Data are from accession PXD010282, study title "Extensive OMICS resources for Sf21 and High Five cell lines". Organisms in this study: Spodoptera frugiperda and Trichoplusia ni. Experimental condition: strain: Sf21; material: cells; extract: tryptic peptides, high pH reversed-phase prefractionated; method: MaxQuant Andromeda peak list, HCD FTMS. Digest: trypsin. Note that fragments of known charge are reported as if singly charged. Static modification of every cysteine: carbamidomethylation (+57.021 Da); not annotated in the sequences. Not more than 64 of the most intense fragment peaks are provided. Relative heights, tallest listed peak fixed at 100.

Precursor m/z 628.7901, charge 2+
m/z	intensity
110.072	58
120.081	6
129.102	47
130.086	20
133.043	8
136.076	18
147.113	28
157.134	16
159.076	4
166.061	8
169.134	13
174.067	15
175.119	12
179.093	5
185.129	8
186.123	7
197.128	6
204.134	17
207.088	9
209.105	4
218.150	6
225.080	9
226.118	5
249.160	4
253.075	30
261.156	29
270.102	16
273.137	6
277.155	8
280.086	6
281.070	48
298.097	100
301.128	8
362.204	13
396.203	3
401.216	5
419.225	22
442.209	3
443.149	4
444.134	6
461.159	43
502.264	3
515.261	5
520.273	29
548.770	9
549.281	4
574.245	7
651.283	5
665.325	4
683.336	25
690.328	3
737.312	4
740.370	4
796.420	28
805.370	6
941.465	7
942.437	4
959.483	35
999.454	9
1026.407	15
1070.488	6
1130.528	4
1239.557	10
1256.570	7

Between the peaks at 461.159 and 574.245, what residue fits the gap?
The observed gap, 113.086, agrees with the residue mass of leucine or isoleucine (L/I), 113.084.

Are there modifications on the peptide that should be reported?
No.

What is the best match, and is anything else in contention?
CHYLYTGTGGK
Match probability: 99%

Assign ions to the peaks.
y(1)+ (147.113); y(2)+ (204.134); y(3)+ (261.156); y(4)+ (362.204); y(5)+ (419.225); y(6)+ (520.273); y(7)+ (683.336); y(8)+ (796.420); y(9)+ (959.483); y(10)++ (548.770); b(2)+ (298.097); b(3)+ (461.159); b(4)+ (574.245); b(5)+ (737.312); y(1)-H2O+ (129.102); y(1)-NH3+ (130.086); y(2)-H2O+ (186.123); y(5)-H2O+ (401.216); y(6)-H2O+ (502.264); y(7)-H2O+ (665.325); y(9)-H2O+ (941.465); b(2)-H2O+ (280.086); b(3)-H2O+ (443.149); a(1)+ (133.043); a(2)+ (270.102); precursor+ (1256.570); internal TG (159.076); internal YL-CO (249.160); internal HY-CO (273.137); internal YL (277.155); internal HY (301.128); Imm-H (110.072); Imm-Y (136.076)